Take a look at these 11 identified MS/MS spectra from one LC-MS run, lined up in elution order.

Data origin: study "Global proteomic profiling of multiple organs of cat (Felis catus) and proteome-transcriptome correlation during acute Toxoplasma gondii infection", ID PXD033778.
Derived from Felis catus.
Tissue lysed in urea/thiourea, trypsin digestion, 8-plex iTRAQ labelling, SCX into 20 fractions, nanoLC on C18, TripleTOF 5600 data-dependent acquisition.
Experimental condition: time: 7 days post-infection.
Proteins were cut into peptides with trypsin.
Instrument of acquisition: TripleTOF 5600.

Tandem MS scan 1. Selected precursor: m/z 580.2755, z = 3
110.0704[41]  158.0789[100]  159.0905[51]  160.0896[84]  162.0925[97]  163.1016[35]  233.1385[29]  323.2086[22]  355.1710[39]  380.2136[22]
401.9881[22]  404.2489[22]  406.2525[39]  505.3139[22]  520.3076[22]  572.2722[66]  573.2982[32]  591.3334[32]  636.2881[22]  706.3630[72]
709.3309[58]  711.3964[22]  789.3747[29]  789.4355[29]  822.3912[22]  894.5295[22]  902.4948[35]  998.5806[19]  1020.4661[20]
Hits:
#1 [iTRAQ8plex]-TANDM[Oxidation]IHAENM[Oxidation]R (good, 90%)
Modifications: an iTRAQ 8-plex tag on the N-terminus, oxidation on M5 and oxidation on M11
Bonds covered: 4 of 11
Species: Felis catus
Measured neutral mass: 1737.805 Da
Order not fixed by the main ion series: A2-N3, M5-N10, M11-R12
Peak identities:
b1: 406.2525
b3: 591.3334
b4: 706.3630
b10(2+): 709.3309
y5-64: 572.2722
imm H: 110.0704

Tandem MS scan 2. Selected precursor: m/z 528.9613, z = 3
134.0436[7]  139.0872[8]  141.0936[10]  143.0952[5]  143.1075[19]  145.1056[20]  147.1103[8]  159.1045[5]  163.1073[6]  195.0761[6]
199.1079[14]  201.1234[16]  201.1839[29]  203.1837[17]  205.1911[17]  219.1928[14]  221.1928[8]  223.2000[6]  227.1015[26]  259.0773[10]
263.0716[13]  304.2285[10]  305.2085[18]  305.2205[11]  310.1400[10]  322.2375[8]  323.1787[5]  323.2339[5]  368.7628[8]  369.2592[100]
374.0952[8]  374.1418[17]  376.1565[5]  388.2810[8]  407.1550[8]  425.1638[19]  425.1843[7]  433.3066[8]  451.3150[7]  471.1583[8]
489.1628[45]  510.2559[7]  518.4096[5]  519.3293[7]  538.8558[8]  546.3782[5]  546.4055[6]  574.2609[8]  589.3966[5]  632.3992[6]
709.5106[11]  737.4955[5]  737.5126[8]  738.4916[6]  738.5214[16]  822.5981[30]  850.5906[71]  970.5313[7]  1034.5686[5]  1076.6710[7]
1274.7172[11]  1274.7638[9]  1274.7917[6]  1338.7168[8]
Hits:
#1 [iTRAQ8plex]-K[iTRAQ8plex]LPEM[Oxidation]DID (good, 95%)
Modifications: an iTRAQ 8-plex tag on the N-terminus, an iTRAQ 8-plex tag on K1 and oxidation on M5
Bonds covered: 4 of 7
Species: Felis catus
Measured neutral mass: 1583.862 Da
Order not fixed by the main ion series: P3-E4, M5-I7
Peak identities:
y1: 134.0436
b1: 737.5126
b1(2+): 369.2592
b2: 850.5906
b4: 1076.6710
b4(2+): 538.8558
a1: 709.5106
a2: 822.5981
internal PEM[Oxidation]D: 489.1628
whole tag: 305.2085

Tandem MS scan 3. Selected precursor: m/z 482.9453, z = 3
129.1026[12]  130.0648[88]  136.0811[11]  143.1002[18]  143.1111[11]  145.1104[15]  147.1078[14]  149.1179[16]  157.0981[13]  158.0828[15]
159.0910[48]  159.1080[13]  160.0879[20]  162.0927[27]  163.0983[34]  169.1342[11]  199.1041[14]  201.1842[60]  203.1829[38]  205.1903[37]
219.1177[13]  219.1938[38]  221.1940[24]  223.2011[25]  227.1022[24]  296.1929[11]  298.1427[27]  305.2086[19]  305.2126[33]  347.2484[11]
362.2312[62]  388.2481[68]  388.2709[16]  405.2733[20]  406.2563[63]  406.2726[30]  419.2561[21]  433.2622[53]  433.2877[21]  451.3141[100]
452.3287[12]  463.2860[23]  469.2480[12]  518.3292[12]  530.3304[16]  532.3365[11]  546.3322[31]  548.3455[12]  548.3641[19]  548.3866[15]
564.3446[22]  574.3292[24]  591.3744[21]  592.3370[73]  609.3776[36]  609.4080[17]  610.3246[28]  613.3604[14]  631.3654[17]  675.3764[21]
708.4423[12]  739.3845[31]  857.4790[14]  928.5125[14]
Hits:
#1 [iTRAQ8plex]-TWM[Oxidation]VGTK[iTRAQ8plex] (good, 95%)
Modifications: an iTRAQ 8-plex tag on the N-terminus, oxidation on M3 and an iTRAQ 8-plex tag on K7
Bonds covered: 5 of 6
Species: Felis catus
Measured neutral mass: 1445.814 Da
Order not fixed by the main ion series: G5-T6
Peak identities:
y1: 451.3141
y3: 609.3776
y4: 708.4423
b1: 406.2563
b2: 592.3370
b3: 739.3845
y3-18: 591.3744
y3-18(2+): 296.1929
b2-18: 574.3292
a2: 564.3446
imm W: 159.0910
whole tag: 305.2086

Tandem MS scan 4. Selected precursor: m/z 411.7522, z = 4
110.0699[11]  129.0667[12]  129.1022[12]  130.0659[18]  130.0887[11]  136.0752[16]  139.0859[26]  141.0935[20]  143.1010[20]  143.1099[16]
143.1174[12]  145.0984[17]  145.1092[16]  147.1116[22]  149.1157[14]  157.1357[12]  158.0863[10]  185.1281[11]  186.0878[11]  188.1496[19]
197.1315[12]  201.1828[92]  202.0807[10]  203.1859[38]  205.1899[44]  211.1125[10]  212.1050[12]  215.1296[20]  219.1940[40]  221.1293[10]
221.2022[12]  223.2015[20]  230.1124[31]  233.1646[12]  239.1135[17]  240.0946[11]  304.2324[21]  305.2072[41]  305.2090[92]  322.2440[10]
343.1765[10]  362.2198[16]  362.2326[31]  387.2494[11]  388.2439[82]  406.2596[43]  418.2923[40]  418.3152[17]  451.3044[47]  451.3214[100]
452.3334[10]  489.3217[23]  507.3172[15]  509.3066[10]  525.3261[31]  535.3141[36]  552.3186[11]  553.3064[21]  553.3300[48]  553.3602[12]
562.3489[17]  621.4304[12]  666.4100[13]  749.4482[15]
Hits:
#1 [iTRAQ8plex]-TFITQQGIK[iTRAQ8plex] (firm, 98%)
Modifications: an iTRAQ 8-plex tag on the N-terminus and an iTRAQ 8-plex tag on K9
Bonds covered: 5 of 8
Species: Felis catus
Measured neutral mass: 1642.980 Da
Order not fixed by the main ion series: T4-Q6, G7-I8
Peak identities:
y1: 451.3214
y3: 621.4304
b1: 406.2596
b2: 553.3300
b3: 666.4100
b2-18: 535.3141
b4-18: 749.4482
a2: 525.3261

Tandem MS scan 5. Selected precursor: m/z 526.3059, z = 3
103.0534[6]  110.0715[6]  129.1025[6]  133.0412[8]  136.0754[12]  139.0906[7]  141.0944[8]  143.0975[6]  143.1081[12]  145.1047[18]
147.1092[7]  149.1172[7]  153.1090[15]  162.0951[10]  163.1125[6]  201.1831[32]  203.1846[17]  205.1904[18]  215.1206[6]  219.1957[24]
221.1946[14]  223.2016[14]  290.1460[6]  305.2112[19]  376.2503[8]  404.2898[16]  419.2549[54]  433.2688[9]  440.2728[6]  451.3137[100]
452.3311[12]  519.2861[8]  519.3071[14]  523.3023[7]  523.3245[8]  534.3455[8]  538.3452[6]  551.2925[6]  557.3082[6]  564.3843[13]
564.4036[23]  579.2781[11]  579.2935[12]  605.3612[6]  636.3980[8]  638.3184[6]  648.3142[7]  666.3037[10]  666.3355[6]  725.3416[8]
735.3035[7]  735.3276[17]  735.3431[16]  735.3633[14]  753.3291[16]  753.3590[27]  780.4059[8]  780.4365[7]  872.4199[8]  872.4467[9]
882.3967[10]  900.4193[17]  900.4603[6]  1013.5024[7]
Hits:
#1 [iTRAQ8plex]-NC[Carbamidomethyl]SSFLIK[iTRAQ8plex] (firm, 99%)
Modifications: an iTRAQ 8-plex tag on the N-terminus, carbamidomethylation on C2 and an iTRAQ 8-plex tag on K8
Bonds covered: 6 of 7
Species: Felis catus
Measured neutral mass: 1575.896 Da
Order not fixed by the main ion series: none
Peak identities:
y1: 451.3137
y2: 564.4036
b1: 419.2549
b2: 579.2935
b4: 753.3590
b5: 900.4193
b6: 1013.5024
b3-18: 648.3142
b4-18: 735.3431
b5-18: 882.3967
a2: 551.2925
a3: 638.3184
a5: 872.4199
whole tag: 305.2112

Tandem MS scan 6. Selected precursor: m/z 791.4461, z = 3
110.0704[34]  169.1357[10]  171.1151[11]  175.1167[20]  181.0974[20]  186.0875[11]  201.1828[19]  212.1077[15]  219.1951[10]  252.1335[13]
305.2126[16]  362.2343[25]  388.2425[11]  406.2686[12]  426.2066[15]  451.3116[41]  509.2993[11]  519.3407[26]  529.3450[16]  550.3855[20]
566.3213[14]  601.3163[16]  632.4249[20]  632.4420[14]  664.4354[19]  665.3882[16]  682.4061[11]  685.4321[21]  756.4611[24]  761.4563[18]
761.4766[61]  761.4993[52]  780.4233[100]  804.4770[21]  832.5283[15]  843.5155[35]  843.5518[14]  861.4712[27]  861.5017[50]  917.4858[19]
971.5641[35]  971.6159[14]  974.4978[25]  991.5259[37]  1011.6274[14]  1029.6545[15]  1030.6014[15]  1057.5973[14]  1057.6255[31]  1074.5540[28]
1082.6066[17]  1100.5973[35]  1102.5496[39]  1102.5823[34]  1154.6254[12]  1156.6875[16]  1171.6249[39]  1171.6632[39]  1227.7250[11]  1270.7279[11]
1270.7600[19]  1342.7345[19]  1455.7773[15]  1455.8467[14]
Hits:
#1 [iTRAQ8plex]-TLLGDGPVVADPTAPNVK[iTRAQ8plex] (good, 90%)
Modifications: an iTRAQ 8-plex tag on the N-terminus and an iTRAQ 8-plex tag on K18
Bonds covered: 13 of 17
Species: Felis catus
Measured neutral mass: 2371.316 Da
Order not fixed by the main ion series: T1-L2, G4-D5, P7-V8, P12-T13
Peak identities:
y1: 451.3116
y2: 550.3855
y3: 664.4354
y4: 761.4766
y5: 832.5283
y7: 1030.6014
b2: 519.3407
b3: 632.4249
b5: 804.4770
b6: 861.5017
b8: 1057.6255
b9: 1156.6875
b10: 1227.7250
b11: 1342.7345
whole tag: 305.2126

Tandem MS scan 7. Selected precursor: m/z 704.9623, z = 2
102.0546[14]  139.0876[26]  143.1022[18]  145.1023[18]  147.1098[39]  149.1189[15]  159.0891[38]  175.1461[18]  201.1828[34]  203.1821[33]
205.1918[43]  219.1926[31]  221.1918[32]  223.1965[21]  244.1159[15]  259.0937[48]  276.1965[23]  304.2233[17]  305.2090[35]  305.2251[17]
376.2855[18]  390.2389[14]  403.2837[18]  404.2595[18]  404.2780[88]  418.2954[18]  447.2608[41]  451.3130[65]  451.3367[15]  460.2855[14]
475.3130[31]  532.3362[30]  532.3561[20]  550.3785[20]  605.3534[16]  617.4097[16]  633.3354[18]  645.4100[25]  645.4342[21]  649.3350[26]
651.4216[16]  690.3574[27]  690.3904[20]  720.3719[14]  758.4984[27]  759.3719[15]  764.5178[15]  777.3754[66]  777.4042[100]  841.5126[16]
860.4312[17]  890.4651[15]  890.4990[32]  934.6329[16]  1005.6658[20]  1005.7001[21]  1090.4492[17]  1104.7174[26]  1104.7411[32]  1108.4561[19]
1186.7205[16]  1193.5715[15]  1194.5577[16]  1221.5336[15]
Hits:
#1 [iTRAQ8plex]-VAGILTVK[iTRAQ8plex] (firm, 99%)
Modifications: an iTRAQ 8-plex tag on the N-terminus and an iTRAQ 8-plex tag on K8
Bonds covered: 7 of 7
Species: Felis catus
Measured neutral mass: 1407.910 Da
Order not fixed by the main ion series: none
Peak identities:
y1: 451.3130
y2: 550.3785
y3: 651.4216
y4: 764.5178
y6: 934.6329
y7: 1005.6658
b1: 404.2780
b2: 475.3130
b3: 532.3362
b4: 645.4342
b5: 758.4984
a1: 376.2855
whole tag: 305.2090

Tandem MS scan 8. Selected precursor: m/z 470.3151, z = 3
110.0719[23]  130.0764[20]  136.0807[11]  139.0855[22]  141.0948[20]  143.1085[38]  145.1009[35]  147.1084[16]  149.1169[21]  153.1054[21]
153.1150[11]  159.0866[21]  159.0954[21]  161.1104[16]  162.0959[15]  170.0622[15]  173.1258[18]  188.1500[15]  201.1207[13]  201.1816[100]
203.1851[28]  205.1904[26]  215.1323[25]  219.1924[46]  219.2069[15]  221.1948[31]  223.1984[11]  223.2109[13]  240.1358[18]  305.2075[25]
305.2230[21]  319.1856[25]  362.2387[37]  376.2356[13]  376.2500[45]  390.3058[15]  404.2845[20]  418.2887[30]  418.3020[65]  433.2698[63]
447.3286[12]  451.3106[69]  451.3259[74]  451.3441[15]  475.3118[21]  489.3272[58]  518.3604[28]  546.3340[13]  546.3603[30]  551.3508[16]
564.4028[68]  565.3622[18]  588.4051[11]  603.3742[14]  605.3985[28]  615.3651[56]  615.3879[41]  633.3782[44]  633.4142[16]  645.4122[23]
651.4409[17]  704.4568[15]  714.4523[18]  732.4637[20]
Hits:
#1 [iTRAQ8plex]-AGLSVLLK[iTRAQ8plex] (firm, 99%)
Modifications: an iTRAQ 8-plex tag on the N-terminus and an iTRAQ 8-plex tag on K8
Bonds covered: 7 of 7
Species: Felis catus
Measured neutral mass: 1407.923 Da
Order not fixed by the main ion series: none
Peak identities:
y1: 451.3106
y2: 564.4028
b1: 376.2500
b2: 433.2698
b3: 546.3603
b4: 633.3782
b5: 732.4637
b4-18: 615.3879
b5-18: 714.4523
a3: 518.3604
a5: 704.4568

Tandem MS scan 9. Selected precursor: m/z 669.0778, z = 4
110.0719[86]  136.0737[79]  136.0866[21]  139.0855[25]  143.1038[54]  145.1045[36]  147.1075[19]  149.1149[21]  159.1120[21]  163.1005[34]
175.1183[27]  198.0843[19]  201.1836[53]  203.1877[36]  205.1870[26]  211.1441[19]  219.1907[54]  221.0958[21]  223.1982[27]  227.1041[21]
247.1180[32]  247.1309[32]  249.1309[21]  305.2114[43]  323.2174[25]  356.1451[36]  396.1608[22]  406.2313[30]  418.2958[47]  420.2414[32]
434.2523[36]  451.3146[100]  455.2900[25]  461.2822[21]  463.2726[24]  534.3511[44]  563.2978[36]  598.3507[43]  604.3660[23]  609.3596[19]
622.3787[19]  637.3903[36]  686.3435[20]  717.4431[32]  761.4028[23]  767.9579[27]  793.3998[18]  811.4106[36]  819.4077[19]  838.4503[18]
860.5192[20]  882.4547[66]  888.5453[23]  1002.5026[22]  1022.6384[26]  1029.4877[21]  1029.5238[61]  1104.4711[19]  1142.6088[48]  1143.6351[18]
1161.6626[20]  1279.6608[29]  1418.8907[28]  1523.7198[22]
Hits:
#1 [iTRAQ8plex]-EEFTAFLHPEEYDYM[Oxidation]K[iTRAQ8plex] (firm, 99%)
Modifications: an iTRAQ 8-plex tag on the N-terminus, oxidation on M15 and an iTRAQ 8-plex tag on K16
Bonds covered: 10 of 15
Species: Felis catus
Measured neutral mass: 2672.282 Da
Order not fixed by the main ion series: F3-T4, P9-D13
Peak identities:
y1: 451.3146
y2: 598.3507
y3: 761.4028
b1: 434.2523
b2: 563.2978
b4: 811.4106
b5: 882.4547
b6: 1029.5238
b7: 1142.6088
b8: 1279.6608
y2-64: 534.3511
b4-18: 793.3998
b14-18(2+): 1029.4877
internal PEE: 356.1451
imm H: 110.0719
imm Y: 136.0737
whole tag: 305.2114

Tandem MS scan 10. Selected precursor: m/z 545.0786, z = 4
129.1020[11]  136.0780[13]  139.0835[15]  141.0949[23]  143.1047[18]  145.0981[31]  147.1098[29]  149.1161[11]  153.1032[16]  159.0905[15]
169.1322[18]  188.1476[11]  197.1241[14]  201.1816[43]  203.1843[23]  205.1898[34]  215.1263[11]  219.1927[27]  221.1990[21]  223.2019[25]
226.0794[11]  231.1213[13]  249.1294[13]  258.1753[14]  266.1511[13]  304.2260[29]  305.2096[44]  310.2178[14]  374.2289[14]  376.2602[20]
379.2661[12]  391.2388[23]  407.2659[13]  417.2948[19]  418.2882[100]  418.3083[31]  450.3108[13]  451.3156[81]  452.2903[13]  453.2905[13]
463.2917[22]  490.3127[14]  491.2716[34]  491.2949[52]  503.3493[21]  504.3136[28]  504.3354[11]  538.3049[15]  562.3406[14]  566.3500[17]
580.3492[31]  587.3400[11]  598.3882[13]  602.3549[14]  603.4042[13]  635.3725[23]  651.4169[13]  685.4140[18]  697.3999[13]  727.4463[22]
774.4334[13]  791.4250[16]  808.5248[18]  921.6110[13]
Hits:
#1 [iTRAQ8plex]-IPPPVIMVQNVSFK[iTRAQ8plex] (good, 90%)
Modifications: an iTRAQ 8-plex tag on the N-terminus and an iTRAQ 8-plex tag on K14
Bonds covered: 5 of 13
Species: Felis catus
Measured neutral mass: 2176.285 Da
Order not fixed by the main ion series: I1-V5, M7-V11
Peak identities:
y1: 451.3156
y2: 598.3882
y3: 685.4140
b5: 808.5248
b6: 921.6110

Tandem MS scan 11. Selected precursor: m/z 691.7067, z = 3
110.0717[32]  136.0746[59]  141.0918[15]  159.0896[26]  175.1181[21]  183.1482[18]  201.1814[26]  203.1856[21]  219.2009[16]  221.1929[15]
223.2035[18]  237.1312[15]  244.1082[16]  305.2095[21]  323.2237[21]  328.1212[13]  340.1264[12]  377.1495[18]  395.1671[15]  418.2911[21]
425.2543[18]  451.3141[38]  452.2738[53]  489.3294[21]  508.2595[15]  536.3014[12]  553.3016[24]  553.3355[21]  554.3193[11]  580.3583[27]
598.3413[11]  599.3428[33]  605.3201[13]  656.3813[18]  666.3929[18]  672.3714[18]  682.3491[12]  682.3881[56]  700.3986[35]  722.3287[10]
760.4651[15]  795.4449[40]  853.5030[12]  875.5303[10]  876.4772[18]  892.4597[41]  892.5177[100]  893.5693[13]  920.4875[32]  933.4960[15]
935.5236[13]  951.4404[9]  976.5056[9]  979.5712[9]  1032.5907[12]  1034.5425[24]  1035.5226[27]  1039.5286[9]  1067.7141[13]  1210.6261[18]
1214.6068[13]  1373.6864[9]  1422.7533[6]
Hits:
#1 [iTRAQ8plex]-FFTYGNFPLEQHLR (good, 90%)
Modifications: an iTRAQ 8-plex tag on the N-terminus
Bonds covered: 10 of 13
Species: Felis catus
Measured neutral mass: 2072.098 Da
Order not fixed by the main ion series: L9-Q11, H12-L13
Peak identities:
y1: 175.1181
y3: 425.2543
y6: 795.4449
y7: 892.5177
y10: 1210.6261
y11: 1373.6864
b1: 452.2738
b2: 599.3428
b3: 700.3986
b5: 920.4875
b6: 1034.5425
y4-17: 536.3014
b3-18: 682.3881
internal EQH: 395.1671
imm H: 110.0717
imm Y: 136.0746
whole tag: 305.2095